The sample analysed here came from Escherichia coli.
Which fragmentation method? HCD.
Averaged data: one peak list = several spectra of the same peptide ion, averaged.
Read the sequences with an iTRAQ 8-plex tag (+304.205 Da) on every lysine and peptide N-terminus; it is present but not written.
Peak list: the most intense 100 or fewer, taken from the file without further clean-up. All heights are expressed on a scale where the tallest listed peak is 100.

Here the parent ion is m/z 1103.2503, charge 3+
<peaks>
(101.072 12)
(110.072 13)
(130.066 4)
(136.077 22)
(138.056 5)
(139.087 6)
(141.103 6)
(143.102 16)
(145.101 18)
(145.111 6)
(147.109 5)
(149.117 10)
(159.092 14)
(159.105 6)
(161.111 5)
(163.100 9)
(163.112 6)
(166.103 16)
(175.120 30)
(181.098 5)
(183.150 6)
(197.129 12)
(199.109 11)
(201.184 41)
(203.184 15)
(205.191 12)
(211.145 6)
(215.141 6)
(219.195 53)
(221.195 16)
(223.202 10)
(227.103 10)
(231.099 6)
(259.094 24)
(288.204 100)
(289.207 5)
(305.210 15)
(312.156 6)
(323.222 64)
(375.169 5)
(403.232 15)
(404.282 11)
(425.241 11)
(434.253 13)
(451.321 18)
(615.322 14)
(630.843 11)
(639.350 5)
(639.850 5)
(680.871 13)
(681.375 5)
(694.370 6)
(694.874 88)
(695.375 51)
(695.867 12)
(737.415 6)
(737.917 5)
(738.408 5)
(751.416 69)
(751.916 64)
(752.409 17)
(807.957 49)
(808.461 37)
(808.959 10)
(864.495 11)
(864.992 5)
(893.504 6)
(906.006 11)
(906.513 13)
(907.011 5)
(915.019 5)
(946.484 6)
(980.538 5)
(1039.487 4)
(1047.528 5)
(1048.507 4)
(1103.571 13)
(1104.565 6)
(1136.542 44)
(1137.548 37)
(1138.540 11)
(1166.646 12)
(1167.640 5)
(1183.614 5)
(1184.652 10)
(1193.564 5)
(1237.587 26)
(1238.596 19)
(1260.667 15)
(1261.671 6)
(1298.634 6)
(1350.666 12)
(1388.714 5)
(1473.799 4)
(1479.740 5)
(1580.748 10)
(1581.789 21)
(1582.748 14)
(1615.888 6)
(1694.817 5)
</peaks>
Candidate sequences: {"EIREELGEQLLLTEITPWTFSDDIR": "very high, 99%"}
Modifications: only the fixed ones
Molecular formula: C141[13C]7H235N36[15N]O48
Cleavages seen: 14 of 24
Order not fixed by the main ion series: I2-E8, W18-D22
Assignments: imm(Q) at 101.072 | imm(W) at 159.092 | y1 at 175.120 | internal-TP-H2O at 181.098 | internal-LT-H2O at 197.129 | internal-TP at 199.109 | internal-LT at 215.141 | internal-TE at 231.099 | internal-EE at 259.094 | y2 at 288.204 | y2 M+1 at 289.207 | tag ion at 305.210 | y3 at 403.232 | b1 at 434.253 | b8++ at 630.843 | b9++ at 694.874 | b9++ M+1 at 695.375 | b9++ M+2 at 695.867 | b10++ at 751.416 | b10++ M+1 at 751.916 | b10++ M+2 at 752.409 | b11++ at 807.957 | b11++ M+1 at 808.461 | b11++ M+2 at 808.959 | b12++ at 864.495 | b12++ M+1 at 864.992 | b13-H2O++ at 906.006 | b13-NH3++ at 906.513 | b13-NH3++ M+1 at 907.011 | b13++ at 915.019 | y8 at 1039.487 | y9 at 1136.542 | y9 M+1 at 1137.548 | y9 M+2 at 1138.540 | y10 at 1237.587 | y10 M+1 at 1238.596 | b8 at 1260.667 | b8 M+1 at 1261.671 | y11 at 1350.666 | b9 at 1388.714 | y12 at 1479.740 | y13 at 1580.748